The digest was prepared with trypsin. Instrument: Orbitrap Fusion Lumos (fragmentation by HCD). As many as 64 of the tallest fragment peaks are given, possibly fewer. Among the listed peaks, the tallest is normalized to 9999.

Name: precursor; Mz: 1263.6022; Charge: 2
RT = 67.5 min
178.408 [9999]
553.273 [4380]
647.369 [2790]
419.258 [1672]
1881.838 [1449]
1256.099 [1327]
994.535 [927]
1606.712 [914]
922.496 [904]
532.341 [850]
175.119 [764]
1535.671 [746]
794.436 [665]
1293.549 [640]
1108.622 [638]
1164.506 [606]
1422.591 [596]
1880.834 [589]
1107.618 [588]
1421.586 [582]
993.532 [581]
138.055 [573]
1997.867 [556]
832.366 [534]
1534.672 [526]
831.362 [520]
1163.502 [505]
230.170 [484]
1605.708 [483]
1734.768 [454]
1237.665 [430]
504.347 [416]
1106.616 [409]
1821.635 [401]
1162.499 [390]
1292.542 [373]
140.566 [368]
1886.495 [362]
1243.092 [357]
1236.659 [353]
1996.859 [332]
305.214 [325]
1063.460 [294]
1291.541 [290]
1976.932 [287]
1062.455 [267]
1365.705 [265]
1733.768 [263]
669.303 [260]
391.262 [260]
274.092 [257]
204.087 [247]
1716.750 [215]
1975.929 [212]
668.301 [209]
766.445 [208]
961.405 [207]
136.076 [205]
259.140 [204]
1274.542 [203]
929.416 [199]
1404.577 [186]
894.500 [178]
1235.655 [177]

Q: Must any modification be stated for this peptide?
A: Yes. To be listed: a TMTpro tag on the N-terminus.

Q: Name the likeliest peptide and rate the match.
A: (tmtpro)-NLDFQALEETTEYDGGYTR
Estimated confidence: almost certain
Could also be: none close

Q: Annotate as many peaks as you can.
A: 175.119 y1 +R, 553.273 y5, 668.301 y6 +D, 831.362 y7 +Y, 1162.499 y10 +TTE, 1291.541 y11 +E, 419.258 b1 +(tmtpro)-N, 532.341 b2 +L, 647.369 b3 +D, 794.436 b4 +F, 922.496 b5 +Q, 993.532 b6 +A, 1106.616 b7 +L, 1235.655 b8 +E, 259.140 y2-NH3, 391.262 a1, 504.347 a2, 766.445 a4, 894.500 a5, 136.076 Y immonium, 305.214 whole tag, 832.366 y7 isotope, 1163.502 y10 isotope, 1164.506 y10 2nd isotope, 1292.542 y11 isotope

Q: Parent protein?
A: Ubiquitin-protein ligase E3A (UBE3A, Q05086), residues 764 to 782.